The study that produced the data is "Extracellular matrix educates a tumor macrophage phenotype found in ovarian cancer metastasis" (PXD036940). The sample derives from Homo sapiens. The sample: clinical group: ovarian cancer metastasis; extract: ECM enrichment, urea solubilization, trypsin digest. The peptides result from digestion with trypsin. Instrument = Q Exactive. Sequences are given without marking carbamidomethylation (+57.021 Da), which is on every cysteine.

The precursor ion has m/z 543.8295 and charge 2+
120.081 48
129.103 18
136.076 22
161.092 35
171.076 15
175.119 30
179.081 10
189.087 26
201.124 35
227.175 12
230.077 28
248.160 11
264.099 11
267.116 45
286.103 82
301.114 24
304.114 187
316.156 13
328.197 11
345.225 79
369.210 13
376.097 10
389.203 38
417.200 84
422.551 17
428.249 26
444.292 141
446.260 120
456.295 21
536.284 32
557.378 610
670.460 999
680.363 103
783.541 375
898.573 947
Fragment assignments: 175.12 y1; 345.23 y3; 444.29 y4; 557.38 y5; 670.46 y6; 783.54 y7; 898.57 y8; 189.09 b2; 304.11 b3; 417.20 b4; 328.20 y3-NH3; 171.08 b2-H2O; 286.10 b3-H2O; 161.09 a2; 389.20 a4; 227.18 internal II
Likeliest peptide: TSDIILVGLR (firm)
Modified residues: none; Cleavages seen: 7 of 9; Precursor neutral mass: 1085.644 Da; Order taken from the database: T1-S2, G8-L9